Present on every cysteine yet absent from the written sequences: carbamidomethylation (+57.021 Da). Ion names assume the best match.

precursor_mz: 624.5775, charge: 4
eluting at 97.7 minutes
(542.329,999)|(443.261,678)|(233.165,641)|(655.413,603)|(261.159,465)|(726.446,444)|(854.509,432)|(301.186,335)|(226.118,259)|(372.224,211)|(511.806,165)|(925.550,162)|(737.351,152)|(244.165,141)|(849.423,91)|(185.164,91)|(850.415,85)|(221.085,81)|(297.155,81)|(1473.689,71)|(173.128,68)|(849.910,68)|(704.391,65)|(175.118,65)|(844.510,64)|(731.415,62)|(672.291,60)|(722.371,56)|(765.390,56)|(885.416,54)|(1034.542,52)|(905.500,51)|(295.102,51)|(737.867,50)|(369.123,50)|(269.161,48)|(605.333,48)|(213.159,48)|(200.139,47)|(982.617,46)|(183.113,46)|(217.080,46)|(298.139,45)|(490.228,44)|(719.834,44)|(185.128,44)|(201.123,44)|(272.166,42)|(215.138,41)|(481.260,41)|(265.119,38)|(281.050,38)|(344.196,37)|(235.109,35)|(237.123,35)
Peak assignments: y6 = 542.33, y5 = 443.26, a2 = 233.17, y7 = 655.41, b2 = 261.16, y8 = 726.45, y10 = 854.51, y3 = 301.19, internal PAG = 226.12, y4 = 372.22, y12 2+ = 511.81, y11 = 925.55, b12 2+ = 737.35, y2 = 244.17, internal LV-CO = 185.16, b15 2+ isotope = 850.42, internal PAGA = 297.16, b12 = 1473.69, b15 2+ = 849.91, b16 2+ = 885.42, internal LV = 213.16, internal TD = 217.08, internal FIDN = 490.23, internal AL = 185.13, internal YT = 265.12, internal YT-CO = 237.12
Rank 1: LFIDNFDKYTDTPAGAALVAAGPK
Chance of being right: 0.99
Mods: none; Elemental formula: C115H175N27O35; Calculated mass: 2494.2744 Da; Precursor error: +2.6 ppm; Backbone bonds with an ion: 12 of 23

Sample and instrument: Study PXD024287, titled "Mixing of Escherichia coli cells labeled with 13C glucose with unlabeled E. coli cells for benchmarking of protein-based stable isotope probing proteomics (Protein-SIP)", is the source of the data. Species sampled: Escherichia coli. Sample conditions: strain: K-12; material: cell pellet; medium: M9 minimal medium with glucose. Digestion enzyme: trypsin. The instrument in this experiment was Q Exactive Plus; ions were fragmented by HCD.